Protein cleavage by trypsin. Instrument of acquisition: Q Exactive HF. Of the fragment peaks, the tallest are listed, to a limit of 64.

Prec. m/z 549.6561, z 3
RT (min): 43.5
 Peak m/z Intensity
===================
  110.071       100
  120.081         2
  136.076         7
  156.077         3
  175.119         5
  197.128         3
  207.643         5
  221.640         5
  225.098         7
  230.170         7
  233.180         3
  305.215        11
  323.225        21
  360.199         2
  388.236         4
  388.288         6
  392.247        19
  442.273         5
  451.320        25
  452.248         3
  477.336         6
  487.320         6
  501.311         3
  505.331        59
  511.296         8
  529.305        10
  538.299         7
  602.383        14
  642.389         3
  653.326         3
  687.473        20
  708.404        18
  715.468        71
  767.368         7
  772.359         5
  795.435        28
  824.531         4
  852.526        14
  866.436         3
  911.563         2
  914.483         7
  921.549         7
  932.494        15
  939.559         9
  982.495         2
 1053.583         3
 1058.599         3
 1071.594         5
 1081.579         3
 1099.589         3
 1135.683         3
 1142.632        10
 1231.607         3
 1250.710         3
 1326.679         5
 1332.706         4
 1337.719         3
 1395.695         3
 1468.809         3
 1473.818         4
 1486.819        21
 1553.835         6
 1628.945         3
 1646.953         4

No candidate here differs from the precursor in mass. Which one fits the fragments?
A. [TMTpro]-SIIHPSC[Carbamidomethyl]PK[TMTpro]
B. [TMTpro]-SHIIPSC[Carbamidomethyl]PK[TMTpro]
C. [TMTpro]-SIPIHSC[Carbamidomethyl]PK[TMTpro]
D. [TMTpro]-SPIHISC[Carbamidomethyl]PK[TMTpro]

Answer: C, [TMTpro]-SIPIHSC[Carbamidomethyl]PK[TMTpro].

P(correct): 0.99
Interpreted peaks: 110.071 [imm(H)] | 225.098 [int(HS)] | 305.215 [tag ion] | 392.247 [b1] | 451.320 [y1] | 477.336 [a2] | 487.320 [b2-18] | 505.331 [b2] | 602.383 [b3] | 687.473 [a4] | 708.404 [y3] | 715.468 [b4] | 795.435 [y4] | 824.531 [a5] | 852.526 [b5] | 911.563 [a6] | 914.483 [y5-18] | 921.549 [b6-18] | 932.494 [y5] | 939.559 [b6] | 1071.594 [a7] | 1081.579 [b7-18] | 1099.589 [b7] | 1142.632 [y7] | 1646.953 [prec]